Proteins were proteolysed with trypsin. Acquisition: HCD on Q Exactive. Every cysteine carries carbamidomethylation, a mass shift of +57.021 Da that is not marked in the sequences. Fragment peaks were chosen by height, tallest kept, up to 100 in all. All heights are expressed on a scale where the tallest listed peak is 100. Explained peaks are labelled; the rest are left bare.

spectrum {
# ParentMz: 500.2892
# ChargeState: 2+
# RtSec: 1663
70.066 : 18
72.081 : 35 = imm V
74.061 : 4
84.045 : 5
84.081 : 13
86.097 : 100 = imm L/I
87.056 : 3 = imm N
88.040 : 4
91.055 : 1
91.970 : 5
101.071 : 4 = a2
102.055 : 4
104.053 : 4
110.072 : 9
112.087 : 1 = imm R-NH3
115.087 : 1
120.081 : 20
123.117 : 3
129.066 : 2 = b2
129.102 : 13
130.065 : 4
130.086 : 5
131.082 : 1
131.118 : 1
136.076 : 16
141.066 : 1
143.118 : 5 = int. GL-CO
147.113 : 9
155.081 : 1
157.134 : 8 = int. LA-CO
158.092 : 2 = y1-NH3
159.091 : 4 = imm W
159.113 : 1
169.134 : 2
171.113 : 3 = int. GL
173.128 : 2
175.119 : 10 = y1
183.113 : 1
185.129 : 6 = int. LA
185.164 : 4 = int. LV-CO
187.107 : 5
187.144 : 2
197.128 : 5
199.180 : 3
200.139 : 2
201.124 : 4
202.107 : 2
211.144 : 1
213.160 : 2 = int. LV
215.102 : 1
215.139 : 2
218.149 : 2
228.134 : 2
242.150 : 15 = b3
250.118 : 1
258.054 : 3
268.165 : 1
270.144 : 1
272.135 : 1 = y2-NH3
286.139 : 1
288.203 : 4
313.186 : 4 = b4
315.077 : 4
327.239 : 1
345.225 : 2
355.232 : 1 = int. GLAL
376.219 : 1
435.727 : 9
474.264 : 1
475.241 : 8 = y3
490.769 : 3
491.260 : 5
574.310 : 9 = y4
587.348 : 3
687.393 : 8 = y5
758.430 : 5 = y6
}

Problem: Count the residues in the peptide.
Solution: The peptide is 9 residues long.

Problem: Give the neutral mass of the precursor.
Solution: It comes to 998.564 Da, via (m/z − 1.00728) × 2.

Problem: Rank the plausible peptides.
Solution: AGLALVWNR
Confidence: 98%
Could also be: none found

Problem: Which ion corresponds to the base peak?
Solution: The ion imm L/I gives the peak at m/z 86.097; it corresponds to the immonium ion of leucine or isoleucine.

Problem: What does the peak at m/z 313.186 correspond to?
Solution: The signal at m/z 313.186 corresponds to b4, namely the first 4 residues (AGLA), charge 1+.

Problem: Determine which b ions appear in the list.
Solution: b2, b3 and b4.